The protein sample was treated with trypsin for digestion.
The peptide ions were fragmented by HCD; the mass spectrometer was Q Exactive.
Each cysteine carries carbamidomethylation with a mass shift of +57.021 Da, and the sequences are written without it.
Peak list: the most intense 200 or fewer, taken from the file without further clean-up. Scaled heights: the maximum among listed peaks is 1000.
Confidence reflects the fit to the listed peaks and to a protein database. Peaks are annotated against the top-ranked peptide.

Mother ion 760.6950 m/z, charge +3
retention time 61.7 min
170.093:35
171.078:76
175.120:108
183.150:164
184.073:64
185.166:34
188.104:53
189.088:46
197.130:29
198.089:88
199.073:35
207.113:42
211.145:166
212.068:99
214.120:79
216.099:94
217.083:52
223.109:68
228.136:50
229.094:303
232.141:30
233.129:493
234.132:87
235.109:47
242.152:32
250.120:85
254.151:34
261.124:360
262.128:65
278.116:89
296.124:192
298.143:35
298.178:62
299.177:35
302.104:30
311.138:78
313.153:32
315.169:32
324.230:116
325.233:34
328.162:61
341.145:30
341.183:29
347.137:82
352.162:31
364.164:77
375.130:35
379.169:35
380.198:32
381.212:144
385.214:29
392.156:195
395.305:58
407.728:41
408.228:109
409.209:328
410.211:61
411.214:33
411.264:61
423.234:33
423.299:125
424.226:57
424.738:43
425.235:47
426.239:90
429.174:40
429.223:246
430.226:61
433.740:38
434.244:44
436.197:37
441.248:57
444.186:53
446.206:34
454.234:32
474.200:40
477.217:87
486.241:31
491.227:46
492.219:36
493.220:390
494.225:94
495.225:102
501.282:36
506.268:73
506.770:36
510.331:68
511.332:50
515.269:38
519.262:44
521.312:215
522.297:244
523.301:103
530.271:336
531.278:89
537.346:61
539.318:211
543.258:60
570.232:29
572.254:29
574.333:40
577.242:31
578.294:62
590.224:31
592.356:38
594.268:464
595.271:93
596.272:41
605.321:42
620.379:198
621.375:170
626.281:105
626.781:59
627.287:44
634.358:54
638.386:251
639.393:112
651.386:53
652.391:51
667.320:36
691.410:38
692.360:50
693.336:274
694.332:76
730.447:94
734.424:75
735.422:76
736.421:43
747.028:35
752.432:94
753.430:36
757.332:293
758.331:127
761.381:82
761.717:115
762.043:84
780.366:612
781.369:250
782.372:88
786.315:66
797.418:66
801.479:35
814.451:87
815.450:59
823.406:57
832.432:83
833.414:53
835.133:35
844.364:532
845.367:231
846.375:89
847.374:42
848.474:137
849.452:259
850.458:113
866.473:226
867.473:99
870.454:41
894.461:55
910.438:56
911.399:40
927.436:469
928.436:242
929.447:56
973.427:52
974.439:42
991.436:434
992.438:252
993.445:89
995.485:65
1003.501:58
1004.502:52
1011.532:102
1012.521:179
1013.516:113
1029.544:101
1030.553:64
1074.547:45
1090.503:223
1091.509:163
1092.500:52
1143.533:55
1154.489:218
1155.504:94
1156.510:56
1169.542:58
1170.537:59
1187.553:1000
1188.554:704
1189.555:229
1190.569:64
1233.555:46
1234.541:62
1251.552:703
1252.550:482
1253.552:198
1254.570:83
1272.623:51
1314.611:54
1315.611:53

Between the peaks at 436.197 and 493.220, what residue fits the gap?
The two peaks differ by 57.023; this matches glycine (G), residue mass 57.021.

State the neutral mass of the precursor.
From (m/z − 1.00728) × 3 we get 2279.063 Da.

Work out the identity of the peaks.
175.12 y1+ +R, 436.20 y3+ +NM(ox), 493.22 y4+ +G, 594.27 y5+ +T, 757.33 y6+ +Y, 379.17 y6++, 844.36 y7+ +S, 991.44 y8+ +F, 1154.49 y9+ +Y, 1251.55 y10+ +P, 626.28 y10++, 216.10 b2+ +QS, 313.15 b3+ +P, 426.24 b4+ +L, 539.32 b5+ +L, 638.39 b6+ +V, 752.43 b7+ +N, 866.47 b8+ +N, 1029.54 b9+ +Y, 429.22 y4-CH4SO+, 530.27 y5-CH4SO+, 577.24 y5-NH3+, 693.34 y6-CH4SO+, 780.37 y7-CH4SO+, 927.44 y8-CH4SO+, 973.43 y8-H2O+, 1090.50 y9-CH4SO+, 1187.55 y10-CH4SO+, 1233.56 y10-H2O+, 1234.54 y10-NH3+, 198.09 b2-H2O+, 199.07 b2-NH3+, 296.12 b3-NH3+, 408.23 b4-H2O+, 409.21 b4-NH3+, 521.31 b5-H2O+, 522.30 b5-NH3+, 620.38 b6-H2O+, 621.38 b6-NH3+, 734.42 b7-H2O+, 848.47 b8-H2O+, 849.45 b8-NH3+, 1011.53 b9-H2O+, 1012.52 b9-NH3+, 1272.62 b11-NH3+, 188.10 a2+, 183.15 PL-CO internal, 207.11 FS-CO internal, 211.15 PL internal, 214.12 VN internal, 229.09 NN internal, 233.13 YP-CO internal, 235.11 FS internal, 250.12 NY-CO internal, 261.12 YP internal, 278.12 NY internal, 298.18 SPL internal, 311.14 YF internal, 324.23 PLL internal, 328.16 VNN internal, 392.16 NNY internal, 411.26 SPLL internal, 423.30 PLLV internal, 441.25 LVNN internal, 491.23 VNNY internal, 495.23 PYFS internal, 651.39 PLLVNN internal, 234.13 YP-CO internal isotope, 262.13 YP internal isotope, 325.23 PLL internal isotope, 410.21 b4-NH3+ isotope, 411.21 b4-NH3+ 2nd isotope, 430.23 y4-CH4SO+ isotope, 494.23 y4+ isotope, 523.30 b5-NH3+ isotope, 531.28 y5-CH4SO+ isotope, 595.27 y5+ isotope, 596.27 y5+ 2nd isotope, 626.78 y10++ isotope, 627.29 y10++ 2nd isotope, 639.39 b6+ isotope, 753.43 b7+ isotope, 758.33 y6+ isotope, 781.37 y7-CH4SO+ isotope, 782.37 y7-CH4SO+ 2nd isotope, 845.37 y7+ isotope, 846.38 y7+ 2nd isotope, 847.37 y7+ 3rd isotope, 850.46 b8-NH3+ isotope, 867.47 b8+ isotope, 928.44 y8-CH4SO+ isotope, 929.45 y8-CH4SO+ 2nd isotope, 992.44 y8+ isotope, 993.45 y8+ 2nd isotope, 1013.52 b9-NH3+ isotope, 1030.55 b9+ isotope, 1091.51 y9-CH4SO+ isotope, 1188.55 y10-CH4SO+ isotope, 1189.56 y10-CH4SO+ 2nd isotope, 1252.55 y10+ isotope, 1253.55 y10+ 2nd isotope

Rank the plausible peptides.
QSPLLVNNYPYFSYTGNM(ox)R
ID confidence: 0.99

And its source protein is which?
Probable glucan endo-1,3-beta-glucosidase BG3 (BG3, F4J270, Arabidopsis thaliana), residues 194 to 212 (shared; other genes: 2).

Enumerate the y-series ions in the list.
y1, y3, y4, y5, y6, y7, y8, y9 and y10.

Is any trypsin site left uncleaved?
No site was missed.